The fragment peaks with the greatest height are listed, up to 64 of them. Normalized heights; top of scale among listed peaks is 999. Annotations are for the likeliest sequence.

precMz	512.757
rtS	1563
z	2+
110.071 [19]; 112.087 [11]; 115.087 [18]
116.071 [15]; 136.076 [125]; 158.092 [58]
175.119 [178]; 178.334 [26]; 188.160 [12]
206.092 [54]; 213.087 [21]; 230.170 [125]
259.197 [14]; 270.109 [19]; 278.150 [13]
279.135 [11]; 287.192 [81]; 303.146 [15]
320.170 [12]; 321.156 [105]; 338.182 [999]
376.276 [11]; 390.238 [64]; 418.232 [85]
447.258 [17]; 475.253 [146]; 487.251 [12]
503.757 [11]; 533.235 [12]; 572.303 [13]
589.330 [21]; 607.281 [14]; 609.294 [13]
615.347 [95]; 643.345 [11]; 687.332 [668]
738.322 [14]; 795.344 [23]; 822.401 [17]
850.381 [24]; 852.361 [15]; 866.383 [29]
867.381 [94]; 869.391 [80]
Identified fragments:
- y1, 175.119
- y2, 338.182
- y5, 607.281
- y6, 738.322
- b1, 287.192
- b2, 418.232
- b3, 475.253
- b4, 572.303
- b5, 687.332
- y1-NH3, 158.092
- y2-H2O, 320.170
- y2-NH3, 321.156
- y4-NH3, 533.235
- a1, 259.197
- a2, 390.238
- a3, 447.258
- parent-H2O 2+, 503.757
- int. PD, 213.087
- int. GPD, 270.109
- Imm-R-NH3, 112.087
- Imm-Y, 136.076
- tag ion, 230.170
Assignment: [+229.1629]-GMGPDYR
Match probability: 99%
Runners-up: none found
Modifications: a TMT 6/10/11-plex tag on the N-terminus | Bond coverage: 6 of 6 | Taxon: Homo sapiens | Order taken from the database: none

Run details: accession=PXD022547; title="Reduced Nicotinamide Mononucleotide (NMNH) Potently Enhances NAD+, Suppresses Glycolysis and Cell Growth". This one is from Homo sapiens. Recorded for this sample: material: cultured cells. Protease used: trypsin. Peptides were fragmented with HCD and the spectra were recorded on Orbitrap Fusion Lumos.